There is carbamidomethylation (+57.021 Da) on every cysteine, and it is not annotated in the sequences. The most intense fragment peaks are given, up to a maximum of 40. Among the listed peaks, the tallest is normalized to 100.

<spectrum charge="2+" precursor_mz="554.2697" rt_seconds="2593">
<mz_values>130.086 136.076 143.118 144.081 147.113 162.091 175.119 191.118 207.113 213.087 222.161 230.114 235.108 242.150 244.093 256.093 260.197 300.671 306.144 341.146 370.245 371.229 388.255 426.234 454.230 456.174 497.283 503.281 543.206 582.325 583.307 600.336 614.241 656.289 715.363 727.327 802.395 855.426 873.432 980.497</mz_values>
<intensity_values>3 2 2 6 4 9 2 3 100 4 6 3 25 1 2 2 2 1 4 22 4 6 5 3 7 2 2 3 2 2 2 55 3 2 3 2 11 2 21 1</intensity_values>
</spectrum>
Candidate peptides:
1. SFASDPDQLK (confidence 0.99)
Formula: C48H74N12O18; Calculated monoisotopic mass: 1106.5244 Da; Explained intensity: 85%; Cleavages seen: 8 of 9; Protein's organism: Cajanus cajan; Observed mass: 1106.525 Da; Residues the ladder does not order: S1-F2
Interpreted peaks: 207.113 a2, 600.336 y5, 235.108 b2, 341.146 internal-PDQ, 873.432 y8, 802.395 y7, 454.230 internal-PDQL, 371.229 y3-NH3, 388.255 y3, 213.087 internal-DP, 306.144 b3, 370.245 y3-H2O, 147.113 y1, 715.363 y6, 130.086 y1-NH3, 503.281 y4, 456.174 internal-DPDQ, 260.197 y2, 855.426 y8-H2O, 583.307 y5-NH3, 244.093 internal-DQ, 582.325 y5-H2O, 300.671 y5++, 242.150 internal-QL

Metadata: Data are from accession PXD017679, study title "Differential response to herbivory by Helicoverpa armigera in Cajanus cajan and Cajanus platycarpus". The sample material stems from Cajanus cajan. Experimental condition: material: leaf. The protein sample was treated with trypsin for digestion. These spectra were measured on Q Exactive HF.